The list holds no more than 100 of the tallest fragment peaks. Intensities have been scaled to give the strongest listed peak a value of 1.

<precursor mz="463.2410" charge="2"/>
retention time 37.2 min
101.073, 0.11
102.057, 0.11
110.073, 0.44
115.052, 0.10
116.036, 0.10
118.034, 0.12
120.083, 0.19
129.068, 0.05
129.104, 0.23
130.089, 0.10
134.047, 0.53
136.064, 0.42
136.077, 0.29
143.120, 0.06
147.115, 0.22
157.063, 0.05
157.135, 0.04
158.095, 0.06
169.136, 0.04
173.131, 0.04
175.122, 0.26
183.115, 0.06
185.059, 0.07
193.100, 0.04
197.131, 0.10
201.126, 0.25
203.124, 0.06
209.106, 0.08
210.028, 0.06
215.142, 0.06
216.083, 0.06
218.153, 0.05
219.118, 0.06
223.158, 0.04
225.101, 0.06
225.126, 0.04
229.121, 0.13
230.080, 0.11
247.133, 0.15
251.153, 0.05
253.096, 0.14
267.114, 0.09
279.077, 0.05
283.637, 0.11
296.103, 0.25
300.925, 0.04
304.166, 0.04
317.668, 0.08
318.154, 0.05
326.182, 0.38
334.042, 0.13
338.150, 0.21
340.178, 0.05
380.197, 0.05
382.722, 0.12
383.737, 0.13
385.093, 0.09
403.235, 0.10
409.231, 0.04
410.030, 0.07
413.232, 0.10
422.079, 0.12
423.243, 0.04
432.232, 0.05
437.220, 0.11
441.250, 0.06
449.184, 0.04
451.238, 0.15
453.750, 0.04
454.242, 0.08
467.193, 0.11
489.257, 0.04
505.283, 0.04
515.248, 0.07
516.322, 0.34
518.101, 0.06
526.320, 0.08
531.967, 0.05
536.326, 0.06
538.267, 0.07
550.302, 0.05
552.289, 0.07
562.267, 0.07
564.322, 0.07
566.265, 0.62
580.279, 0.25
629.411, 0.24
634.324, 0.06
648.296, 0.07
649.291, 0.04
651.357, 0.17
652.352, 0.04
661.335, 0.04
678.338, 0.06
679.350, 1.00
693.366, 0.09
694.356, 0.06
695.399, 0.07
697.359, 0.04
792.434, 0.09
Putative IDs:
1) VEAHELID (confidence 0.90)
Mods: none; Molecular formula: C40H64N10O15; Error: +13.2 ppm; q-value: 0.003; Neutral mass: 924.467 Da; Order not shown by the fragments: V1-E2, A3-H4
Marked peaks: Imm-E = 102.057, Imm-H = 110.073, y1-H2O = 116.036, y1 = 134.047, a2 = 201.126, b2 = 229.121, y2 = 247.133, b5(2+) = 283.637, int(EAH) = 338.150, b6(2+) = 340.178, int(HEL) = 380.197, b4 = 437.220, int(AHEL) = 451.238, int(EAHE) = 467.193, y4 = 489.257, a5 = 538.267, b5 = 566.265, a6 = 651.357, b6-H2O = 661.335, b6 = 679.350, y6 = 697.359, b7 = 792.434

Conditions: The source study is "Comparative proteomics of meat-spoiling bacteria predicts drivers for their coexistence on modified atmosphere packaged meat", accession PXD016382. The digesting enzyme was trypsin. How were the spectra acquired? On Q Exactive HF-X, using HCD.